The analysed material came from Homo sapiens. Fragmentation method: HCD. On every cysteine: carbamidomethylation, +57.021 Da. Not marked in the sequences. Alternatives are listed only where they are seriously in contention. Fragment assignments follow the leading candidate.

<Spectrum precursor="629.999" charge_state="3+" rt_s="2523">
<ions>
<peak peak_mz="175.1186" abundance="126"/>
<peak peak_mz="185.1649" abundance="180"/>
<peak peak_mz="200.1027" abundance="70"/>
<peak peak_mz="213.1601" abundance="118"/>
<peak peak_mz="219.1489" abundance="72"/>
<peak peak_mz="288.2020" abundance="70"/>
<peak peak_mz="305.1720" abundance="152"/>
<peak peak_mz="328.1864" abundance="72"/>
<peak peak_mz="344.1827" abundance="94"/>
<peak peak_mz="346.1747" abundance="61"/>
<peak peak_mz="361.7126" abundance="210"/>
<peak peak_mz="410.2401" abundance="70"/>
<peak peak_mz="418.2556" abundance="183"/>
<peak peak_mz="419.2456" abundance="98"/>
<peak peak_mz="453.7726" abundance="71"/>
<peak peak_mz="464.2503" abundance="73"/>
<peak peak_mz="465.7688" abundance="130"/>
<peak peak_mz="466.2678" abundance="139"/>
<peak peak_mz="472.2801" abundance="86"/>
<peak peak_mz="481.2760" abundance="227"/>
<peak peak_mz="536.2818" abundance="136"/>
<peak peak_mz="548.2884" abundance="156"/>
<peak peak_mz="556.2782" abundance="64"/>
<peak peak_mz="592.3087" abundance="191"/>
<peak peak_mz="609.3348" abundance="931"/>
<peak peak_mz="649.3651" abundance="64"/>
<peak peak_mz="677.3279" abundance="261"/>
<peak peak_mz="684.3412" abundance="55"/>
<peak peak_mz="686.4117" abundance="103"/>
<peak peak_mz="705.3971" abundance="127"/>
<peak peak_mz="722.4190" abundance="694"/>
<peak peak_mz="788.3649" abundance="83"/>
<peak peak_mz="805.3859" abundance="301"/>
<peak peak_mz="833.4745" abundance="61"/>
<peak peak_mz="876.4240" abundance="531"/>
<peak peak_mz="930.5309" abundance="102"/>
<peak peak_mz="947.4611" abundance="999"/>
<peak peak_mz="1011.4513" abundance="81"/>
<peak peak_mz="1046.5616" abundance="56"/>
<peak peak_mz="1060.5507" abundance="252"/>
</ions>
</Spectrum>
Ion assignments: [(175.1186, "y1"), (288.2020, "y2"), (419.2456, "y3"), (548.2884, "y4"), (677.3279, "y5"), (788.3649, "y6-NH3"), (805.3859, "y6"), (876.4240, "y7"), (947.4611, "y8"), (1060.5507, "y9")]
Leading candidate: (+42.01)-M(+15.99)VGGIAQIIAAQEEMLR [90%]
Chemical formula: C80H138N22O26S2
Share of listed intensity explained: 38%
Bond coverage: 9 of 16
Measured neutral mass: 1886.975 Da
Residues whose order the peaks leave open: M1-I8